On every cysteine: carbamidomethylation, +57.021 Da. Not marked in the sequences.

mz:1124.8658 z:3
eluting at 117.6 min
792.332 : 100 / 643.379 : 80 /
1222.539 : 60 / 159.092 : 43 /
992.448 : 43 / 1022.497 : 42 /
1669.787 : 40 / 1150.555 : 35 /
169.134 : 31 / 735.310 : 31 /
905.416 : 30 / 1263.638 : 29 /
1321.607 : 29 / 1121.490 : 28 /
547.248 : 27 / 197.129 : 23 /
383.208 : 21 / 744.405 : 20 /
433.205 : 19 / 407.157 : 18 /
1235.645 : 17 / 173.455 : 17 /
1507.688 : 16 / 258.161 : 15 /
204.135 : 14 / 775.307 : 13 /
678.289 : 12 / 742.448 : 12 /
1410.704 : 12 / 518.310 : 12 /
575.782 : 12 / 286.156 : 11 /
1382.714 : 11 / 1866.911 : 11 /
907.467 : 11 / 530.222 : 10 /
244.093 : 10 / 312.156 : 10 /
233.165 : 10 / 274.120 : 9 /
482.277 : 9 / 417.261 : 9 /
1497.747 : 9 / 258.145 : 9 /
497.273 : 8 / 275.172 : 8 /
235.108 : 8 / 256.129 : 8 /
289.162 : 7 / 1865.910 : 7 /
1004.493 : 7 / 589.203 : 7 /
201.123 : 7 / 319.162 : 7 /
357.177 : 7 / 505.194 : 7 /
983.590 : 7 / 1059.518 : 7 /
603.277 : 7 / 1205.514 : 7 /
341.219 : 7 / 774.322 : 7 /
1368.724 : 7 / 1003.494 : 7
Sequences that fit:
1. FLRTPEYDQLFSGDPVWVTESIGGMNNDGK (99%)
Molecular formula: C150H222N38O49S
Precursor error: -0.4 ppm
Explained intensity: 83%
Protein match: Formate acetyltransferase (pflB, D5RDZ7)
Protein's organism: Fusobacterium nucleatum
Assigned peaks: 792.332 = y8 | 1222.539 = y12 | 159.092 = immonium W | 992.448 = y10 | 1022.497 = b8 | 1669.787 = b14 | 1150.555 = b9 | 169.134 = PV-CO internal | 735.310 = y7 | 905.416 = y9 | 1263.638 = b10 | 1321.607 = y13 | 1121.490 = y11 | 547.248 = y5 | 197.129 = PV internal | 383.208 = PVW internal | 744.405 = b6 | 433.205 = y4 | 407.157 = YDQ internal | 1235.645 = a10 | 1507.688 = y14 | 258.161 = VW-CO internal | 204.135 = y2 | 775.307 = y8-NH3 | 678.289 = y6 | 1410.704 = b11 | 518.310 = b4 | 575.782 = b9++ | 286.156 = VW internal | 1382.714 = a11 | 1866.911 = b16 isotope | 907.467 = b7 | 530.222 = y5-NH3 | 244.093 = DQ internal | 312.156 = DPV internal | 233.165 = a2 | 482.277 = PVWV internal | 417.261 = b3 | 1497.747 = b12 | 258.145 = SIG internal | 235.108 = FS internal | 1865.910 = b16 | 1004.493 = b8-H2O | 201.123 = VT internal | 319.162 = y3 | 357.177 = DQL internal | 505.194 = PEYD internal | 1205.514 = y12-NH3 | 774.322 = y8-H2O

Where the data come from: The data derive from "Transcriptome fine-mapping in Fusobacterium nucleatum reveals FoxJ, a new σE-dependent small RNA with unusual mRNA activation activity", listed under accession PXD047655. The specimen is from Fusobacterium nucleatum subsp. nucleatum ATCC 23726. Sample conditions: strain: ATCC 23726; material: cells; genome: NZ_CP028109.1. Peptides were produced with trypsin as the protease. For these measurements the instrument was Orbitrap Fusion and fragmentation was done by HCD.